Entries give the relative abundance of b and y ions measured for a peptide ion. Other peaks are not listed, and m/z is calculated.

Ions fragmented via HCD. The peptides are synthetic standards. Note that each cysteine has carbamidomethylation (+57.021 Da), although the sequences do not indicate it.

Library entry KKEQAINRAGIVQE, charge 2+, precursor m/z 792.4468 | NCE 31
257.197 4199 [b(2)]
276.119 4099 [y(2)]
375.187 1899 [y(3)]
386.240 2500 [b(3)]
514.298 1600 [b(4)]
548.815 1600 [b(10)(2+)]
585.336 1801 [b(5)]
605.357 4199 [b(11)(2+)]
654.891 9199 [b(12)(2+)]
698.420 2100 [b(6)]
718.920 10000 [b(13)(2+)]
728.399 6699 [y(13)(2+)]
772.431 1000 [y(7)]
886.474 4900 [y(8)]
968.564 1200 [b(8)]
999.558 3201 [y(9)]
1039.601 1200 [b(9)]
1070.595 4500 [y(10)]
1198.654 4399 [y(11)]
1209.706 2200 [b(11)]
1308.775 2700 [b(12)]
1327.696 8198 [y(12)]

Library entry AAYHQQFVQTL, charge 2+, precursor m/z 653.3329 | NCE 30
132.102 4199 [y(1)]
143.081 300 [b(2)]
233.150 9702 [y(2)]
350.164 700 [b(6)(2+)]
361.208 1400 [y(3)]
423.698 3501 [b(7)(2+)]
443.204 1600 [b(4)]
473.233 1600 [b(8)(2+)]
537.262 900 [b(9)(2+)]
571.262 2800 [b(5)]
587.786 1500 [b(10)(2+)]
699.321 5200 [b(6)]
846.389 10000 [b(7)]
945.458 9800 [b(8)]
1073.516 3999 [b(9)]

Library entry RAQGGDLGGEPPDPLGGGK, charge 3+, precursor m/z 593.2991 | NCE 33
147.113 200 [y(1)]
261.156 200 [y(3)]
318.177 700 [y(4)]
349.683 200 [b(7)(2+)]
356.204 300 [b(3)]
370.701 1300 [y(8)(2+)]
378.193 400 [b(8)(2+)]
406.704 200 [b(9)(2+)]
419.227 10000 [y(9)(2+)]
470.247 200 [b(5)]
528.314 3999 [y(6)]
585.274 4399 [b(6)]
643.341 600 [y(7)]
698.358 1200 [b(7)]
740.394 3501 [y(8)]
755.379 1500 [b(8)]
812.401 3301 [b(9)]
837.446 5801 [y(9)]
941.444 5698 [b(10)]

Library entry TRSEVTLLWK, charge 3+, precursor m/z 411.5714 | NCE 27
147.113 1400 [y(1)]
237.619 600 [b(4)(2+)]
258.156 400 [b(2)]
280.184 500 [y(4)(2+)]
330.708 300 [y(5)(2+)]
333.192 4399 [y(2)]
337.677 1100 [b(6)(2+)]
345.188 300 [b(3)]
446.276 5098 [y(3)]
474.231 10000 [b(4)]
543.801 100 [b(9)(2+)]
559.360 3999 [y(4)]
573.299 4900 [b(5)]
660.408 3799 [y(5)]
674.347 2400 [b(6)]
759.476 200 [y(6)]
787.431 700 [b(7)]
900.515 100 [b(8)]

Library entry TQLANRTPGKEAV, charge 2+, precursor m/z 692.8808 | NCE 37
118.086 1100 [y(1)]
189.123 600 [y(2)]
230.114 10000 [b(2)]
343.198 2000 [b(3)]
598.823 1801 [b(11)(2+)]
600.335 700 [y(6)]
634.341 700 [b(12)(2+)]
684.379 1400 [b(6)]
785.426 1200 [b(7)]
939.501 700 [b(9)]
971.527 700 [y(9)]
1042.564 2800 [y(10)]
1067.596 800 [b(10)]
1155.648 2600 [y(11)]

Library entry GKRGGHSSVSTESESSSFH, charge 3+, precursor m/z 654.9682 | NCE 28
156.077 6099 [y(1)]
297.167 1600 [b(6)(2+)]
303.145 1300 [y(2)]
340.683 2400 [b(7)(2+)]
342.225 200 [b(3)]
384.199 5298 [b(8)(2+)]
390.177 900 [y(3)]
433.733 10000 [b(9)(2+)]
456.268 200 [b(5)]
477.249 4600 [b(10)(2+)]
527.773 2700 [b(11)(2+)]
564.241 2900 [y(5)]
592.294 5400 [b(12)(2+)]
593.327 1899 [b(6)]
635.810 2000 [b(13)(2+)]
680.359 400 [b(7)]
693.284 1600 [y(6)]
700.332 1899 [b(14)(2+)]
743.848 1000 [b(15)(2+)]
767.391 500 [b(8)]
780.316 5698 [y(7)]
787.364 400 [b(16)(2+)]
830.880 800 [b(17)(2+)]
866.459 1100 [b(9)]
904.414 1899 [b(18)(2+)]
909.358 2700 [y(8)]
953.491 400 [b(10)]
1010.406 2600 [y(9)]
1097.438 5200 [y(10)]
1183.581 200 [b(12)]
1196.507 700 [y(11)]
1283.539 500 [y(12)]
1370.571 200 [y(13)]